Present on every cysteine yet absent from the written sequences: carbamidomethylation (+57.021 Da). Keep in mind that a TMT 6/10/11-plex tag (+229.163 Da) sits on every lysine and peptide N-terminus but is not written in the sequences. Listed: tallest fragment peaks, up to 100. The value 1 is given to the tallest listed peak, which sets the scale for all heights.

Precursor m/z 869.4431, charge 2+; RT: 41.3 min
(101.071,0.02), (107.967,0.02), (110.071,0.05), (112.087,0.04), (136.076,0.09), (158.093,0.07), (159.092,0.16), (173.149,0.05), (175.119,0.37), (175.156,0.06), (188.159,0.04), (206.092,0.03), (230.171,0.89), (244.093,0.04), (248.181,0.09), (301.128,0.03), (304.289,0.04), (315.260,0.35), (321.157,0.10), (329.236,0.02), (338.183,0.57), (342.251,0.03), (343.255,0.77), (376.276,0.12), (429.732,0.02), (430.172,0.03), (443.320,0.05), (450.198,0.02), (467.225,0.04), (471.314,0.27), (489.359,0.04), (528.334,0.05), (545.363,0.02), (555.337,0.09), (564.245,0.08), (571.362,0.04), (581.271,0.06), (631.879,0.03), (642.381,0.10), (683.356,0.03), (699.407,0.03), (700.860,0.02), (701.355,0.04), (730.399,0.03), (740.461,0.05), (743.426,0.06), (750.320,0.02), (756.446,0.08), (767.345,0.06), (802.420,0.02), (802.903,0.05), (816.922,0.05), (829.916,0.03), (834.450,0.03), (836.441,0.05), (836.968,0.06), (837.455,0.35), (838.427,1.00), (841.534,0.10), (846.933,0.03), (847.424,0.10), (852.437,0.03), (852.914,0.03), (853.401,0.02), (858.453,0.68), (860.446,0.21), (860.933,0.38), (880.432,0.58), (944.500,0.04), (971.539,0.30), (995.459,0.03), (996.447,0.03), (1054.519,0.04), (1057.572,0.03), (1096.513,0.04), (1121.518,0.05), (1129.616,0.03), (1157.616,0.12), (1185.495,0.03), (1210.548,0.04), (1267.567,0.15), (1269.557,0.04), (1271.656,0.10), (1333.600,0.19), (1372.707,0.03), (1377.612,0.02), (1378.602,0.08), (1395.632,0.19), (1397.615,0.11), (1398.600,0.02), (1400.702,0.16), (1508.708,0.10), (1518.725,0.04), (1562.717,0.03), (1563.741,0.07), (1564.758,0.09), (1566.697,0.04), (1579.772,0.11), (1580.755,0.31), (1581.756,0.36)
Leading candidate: LQGNTDLWNEYR (99%)
Mods: only the fixed ones | Error: +1.8 ppm | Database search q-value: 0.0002 | Source protein: RCG25289 (Epm2aip1, A6I3J2) | Position in protein: 511-522 | Taxon: Rattus norvegicus
Marked peaks: 175.119 -> y1 +R | 338.183 -> y2 +Y | 467.225 -> y3 +E | 581.271 -> y4 +N | 767.345 -> y5 +W | 880.432 -> y6 +L | 995.459 -> y7 +D | 1096.513 -> y8 +T | 1210.548 -> y9 +N | 1267.567 -> y10 +G | 1395.632 -> y11 +Q | 343.255 -> b1 +L | 471.314 -> b2 +Q | 528.334 -> b3 +G | 642.381 -> b4 +N | 743.426 -> b5 +T | 858.453 -> b6 +D | 971.539 -> b7 +L | 1157.616 -> b8 +W | 1271.656 -> b9 +N | 1400.702 -> b10 +E | 158.093 -> y1-NH3 | 321.157 -> y2-NH3 | 450.198 -> y3-NH3 | 564.245 -> y4-NH3 | 750.320 -> y5-NH3 | 1377.612 -> y11-H2O | 1378.602 -> y11-NH3 | 315.260 -> a1 | 443.320 -> a2 | 1129.616 -> a8 | 1372.707 -> a10 | 860.933 -> precursor-NH3++ | 244.093 -> internal NE | 301.128 -> internal WN | 430.172 -> internal WNE | 101.071 -> immonium Q | 112.087 -> immonium R-NH3 | 136.076 -> immonium Y | 159.092 -> immonium W | 230.171 -> intact tag

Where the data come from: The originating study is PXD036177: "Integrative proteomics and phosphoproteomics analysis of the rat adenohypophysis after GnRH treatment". This sample is of Rattus norvegicus origin. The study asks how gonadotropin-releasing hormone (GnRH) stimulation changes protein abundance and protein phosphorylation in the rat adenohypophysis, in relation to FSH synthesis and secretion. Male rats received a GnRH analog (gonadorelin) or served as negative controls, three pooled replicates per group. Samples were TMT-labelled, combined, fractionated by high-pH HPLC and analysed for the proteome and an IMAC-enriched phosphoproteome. Sample details: material: adenohypophysis; multiplexed conditions: negative control and GnRH (gonadorelin) treated. Proteolysis: trypsin. Fragmentation was carried out by HCD, with Q Exactive HF as the instrument.